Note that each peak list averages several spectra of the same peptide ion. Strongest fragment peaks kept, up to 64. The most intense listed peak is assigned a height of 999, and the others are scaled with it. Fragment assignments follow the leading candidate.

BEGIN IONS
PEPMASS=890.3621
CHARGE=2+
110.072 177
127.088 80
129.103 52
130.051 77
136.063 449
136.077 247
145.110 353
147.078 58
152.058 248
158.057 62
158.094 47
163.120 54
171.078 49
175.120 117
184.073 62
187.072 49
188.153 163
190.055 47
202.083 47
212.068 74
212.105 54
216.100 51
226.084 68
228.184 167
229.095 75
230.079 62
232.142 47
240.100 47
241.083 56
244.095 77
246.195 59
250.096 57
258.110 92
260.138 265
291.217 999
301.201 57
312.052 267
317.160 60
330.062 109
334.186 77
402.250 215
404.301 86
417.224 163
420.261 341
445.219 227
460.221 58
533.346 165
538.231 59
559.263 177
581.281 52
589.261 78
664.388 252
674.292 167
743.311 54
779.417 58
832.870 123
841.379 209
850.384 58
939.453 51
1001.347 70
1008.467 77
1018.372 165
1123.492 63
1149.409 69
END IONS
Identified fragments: 291.217 y1 +K(+144.10), 420.261 y2 +E, 533.346 y3 +L, 664.388 y4 +M, 779.417 y5 +D, 939.453 y6 +C(+57.02), 260.138 b1 +(+144.10)-D, 317.160 b2 +G, 445.219 b3 +Q, 559.263 b4 +N, 674.292 b5 +D, 402.250 y2-H2O, 1008.467 y7-H3PO4, 1123.492 y8-H3PO4, 743.311 b6-H3PO4, 1018.372 b8-H3PO4, 1149.409 b9-H3PO4, 232.142 a1, 417.224 a3, 841.379 parent-H3PO4^2, 202.083 ND-CO internal, 230.079 ND internal, 145.110 whole tag
Sequences that fit:
1. (+144.10)-DGQNDS(+79.97)C(+57.02)DMLEK(+144.10): very strong, 99%
Modifications: an iTRAQ 4-plex tag on the N-terminus, phosphorylation on S6, carbamidomethylation on C7 and an iTRAQ 4-plex tag on K12
Calculated mass: 1778.7096 Da
Share of listed intensity explained: 52%
Residues the ladder does not order: none

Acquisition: The sample derives from Plasmodium falciparum. Fragmentation technique: HCD.